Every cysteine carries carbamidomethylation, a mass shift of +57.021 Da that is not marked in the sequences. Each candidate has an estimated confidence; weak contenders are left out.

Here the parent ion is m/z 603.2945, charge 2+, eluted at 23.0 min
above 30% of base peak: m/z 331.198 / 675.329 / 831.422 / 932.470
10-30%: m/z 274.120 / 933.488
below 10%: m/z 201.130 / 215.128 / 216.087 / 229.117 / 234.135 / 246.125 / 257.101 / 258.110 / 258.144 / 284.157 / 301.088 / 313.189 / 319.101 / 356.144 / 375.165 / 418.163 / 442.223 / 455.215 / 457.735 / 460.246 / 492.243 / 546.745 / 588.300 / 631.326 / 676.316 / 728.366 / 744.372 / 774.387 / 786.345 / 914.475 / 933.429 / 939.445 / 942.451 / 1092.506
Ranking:
- LCTGVSQEPSK	almost certain, 99%
Modifications: only the fixed ones; Molecular formula: C49H84N14O19S; Theoretical neutral mass: 1204.5758 Da; Error: -1.1 ppm; Residues the ladder does not order: P9-K11
Peak assignments:
| m/z | ion |
|---|---|
| 246.125 | a2+ |
| 258.110 | int. QE |
| 258.144 | int. TGV |
| 274.120 | b2+ |
| 313.189 | y3-H2O+ |
| 331.198 | y3+ |
| 375.165 | b3+ |
| 442.223 | y4-H2O+ |
| 457.735 | y9-H2O++ |
| 460.246 | y4+ |
| 546.745 | y10++ |
| 588.300 | y5+ |
| 675.329 | y6+ |
| 774.387 | y7+ |
| 831.422 | y8+ |
| 914.475 | y9-H2O+ |
| 932.470 | y9+ |
| 1092.506 | y10+ |

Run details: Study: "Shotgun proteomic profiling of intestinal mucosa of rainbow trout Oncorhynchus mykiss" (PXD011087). The material is from Oncorhynchus mykiss. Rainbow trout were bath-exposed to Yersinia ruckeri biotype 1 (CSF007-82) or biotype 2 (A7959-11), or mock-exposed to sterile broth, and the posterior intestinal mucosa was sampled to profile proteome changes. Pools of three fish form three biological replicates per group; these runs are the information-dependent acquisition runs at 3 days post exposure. enzyme=trypsin. Analysis was carried out on TripleTOF 5600.